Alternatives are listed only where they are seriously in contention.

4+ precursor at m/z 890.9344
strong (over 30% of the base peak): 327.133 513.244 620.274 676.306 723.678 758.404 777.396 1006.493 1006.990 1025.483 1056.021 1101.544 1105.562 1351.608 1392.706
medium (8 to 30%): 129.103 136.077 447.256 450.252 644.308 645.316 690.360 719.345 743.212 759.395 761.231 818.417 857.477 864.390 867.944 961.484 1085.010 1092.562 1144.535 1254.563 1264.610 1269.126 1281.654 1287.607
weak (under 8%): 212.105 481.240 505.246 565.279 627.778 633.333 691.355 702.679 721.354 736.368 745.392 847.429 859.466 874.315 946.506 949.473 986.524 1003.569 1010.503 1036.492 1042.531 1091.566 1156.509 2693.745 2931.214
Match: RMVSNGIVEDYKPPFYDVVPNDPSFEDM[Oxidation]RK (99%)
Calculated monoisotopic mass: 3559.6752 Da | Precursor mass error: +9.3 ppm | Explained intensity: 78% | Backbone bonds with an ion: 15 of 29 | Residues whose order the peaks leave open: R1-G6, P14-D17, N21-D22, P23-E26, M28-K30
Labelled peaks: y3 at 450.252, y4 at 565.279, y8 at 1025.483, y8(2+) at 513.244, y10 at 1254.563, y10(2+) at 627.778, y11 at 1351.608, y11(2+) at 676.306, y17(2+) at 1036.492, y18(2+) at 1085.010, y18(3+) at 723.678, b6 at 645.316, b7 at 758.404, b8 at 857.477, b9 at 986.524, b10 at 1101.544, b11 at 1264.610, b12 at 1392.706, b13(2+) at 745.392, b17(2+) at 1006.493, b18(2+) at 1056.021, b19(2+) at 1105.562, y1-18 at 129.103, y6-64 at 777.396, y8-64 at 961.484, y11-64 at 1287.607, y11-64(2+) at 644.308, b13-18(2+) at 736.368, int. PN at 212.105, int. PND at 327.133, int. PPFY at 505.246, int. PPFYD at 620.274, int. PPFYDV at 719.345, imm Y at 136.077, b17(2+) isotope at 1006.990

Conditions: Organism of origin: Homo sapiens. Protein digestion was performed with trypsin. The data were collected using HCD fragmentation.